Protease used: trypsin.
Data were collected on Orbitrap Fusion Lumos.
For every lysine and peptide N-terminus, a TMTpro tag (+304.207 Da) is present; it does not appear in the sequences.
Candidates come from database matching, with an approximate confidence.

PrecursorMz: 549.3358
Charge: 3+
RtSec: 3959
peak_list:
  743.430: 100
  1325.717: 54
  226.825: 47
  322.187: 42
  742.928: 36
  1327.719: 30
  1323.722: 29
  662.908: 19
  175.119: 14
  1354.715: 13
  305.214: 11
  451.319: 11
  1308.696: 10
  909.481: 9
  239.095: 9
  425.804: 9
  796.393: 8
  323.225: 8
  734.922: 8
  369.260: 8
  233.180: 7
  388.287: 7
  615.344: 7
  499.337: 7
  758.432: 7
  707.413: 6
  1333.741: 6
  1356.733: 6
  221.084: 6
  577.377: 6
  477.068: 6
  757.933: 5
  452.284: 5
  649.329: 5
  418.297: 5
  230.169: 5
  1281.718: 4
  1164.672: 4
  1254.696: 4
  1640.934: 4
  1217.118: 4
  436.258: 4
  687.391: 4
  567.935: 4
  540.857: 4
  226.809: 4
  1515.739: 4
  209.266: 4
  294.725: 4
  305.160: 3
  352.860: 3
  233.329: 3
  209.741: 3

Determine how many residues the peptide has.
8 residues long.

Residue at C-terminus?
Arginine, R.

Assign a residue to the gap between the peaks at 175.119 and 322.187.
Gap: 147.068 | Match: phenylalanine (F) | Residue mass: 147.068

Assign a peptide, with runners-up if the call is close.
KIFTPEFR - firm

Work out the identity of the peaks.
y1 (175.119); y2 (322.187); y5 (649.329); y6 (796.393); y7 (909.481); b1++ (369.260); b2++ (425.804); b3++ (499.337); b6++ (662.908); y2-NH3 (305.160); b4-H2O++ (540.857); cleaved tag (305.214)

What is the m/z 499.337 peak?
m/z: 499.337 | Ion: b3++ | Description: the first 3 residues (KIF), charge 2+

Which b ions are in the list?
b1, b2, b3 and b6.

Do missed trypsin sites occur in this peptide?
1 missed: after K1.

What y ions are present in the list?
y1, y2, y5, y6 and y7.